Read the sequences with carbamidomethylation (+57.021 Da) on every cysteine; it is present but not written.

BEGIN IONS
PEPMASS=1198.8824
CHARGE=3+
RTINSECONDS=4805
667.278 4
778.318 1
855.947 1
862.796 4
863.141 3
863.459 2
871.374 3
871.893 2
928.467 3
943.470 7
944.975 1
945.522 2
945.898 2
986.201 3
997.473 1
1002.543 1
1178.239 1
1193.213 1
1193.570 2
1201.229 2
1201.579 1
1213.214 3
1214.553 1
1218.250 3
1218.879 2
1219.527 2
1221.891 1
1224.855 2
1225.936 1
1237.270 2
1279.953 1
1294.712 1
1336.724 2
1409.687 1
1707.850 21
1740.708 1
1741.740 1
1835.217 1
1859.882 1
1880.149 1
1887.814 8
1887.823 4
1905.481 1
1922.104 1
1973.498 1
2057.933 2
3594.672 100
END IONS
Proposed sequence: ATLSNMCPEYGATCALFPVDDETISYLELTGR - 60%
Neutral mass: 3593.625 Da
Assignments:
mz,ion
778.318,b7
1193.213,precursor-NH3 3+
1707.850,y15
1740.708,b16
1887.814,b17

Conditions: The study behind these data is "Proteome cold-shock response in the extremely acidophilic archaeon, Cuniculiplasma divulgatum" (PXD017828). Species: Cuniculiplasma divulgatum. Conditions of this sample: strain: S5 (JCM 30642T); material: cells; medium: modified DSMZ medium 88. Proteolysis: trypsin.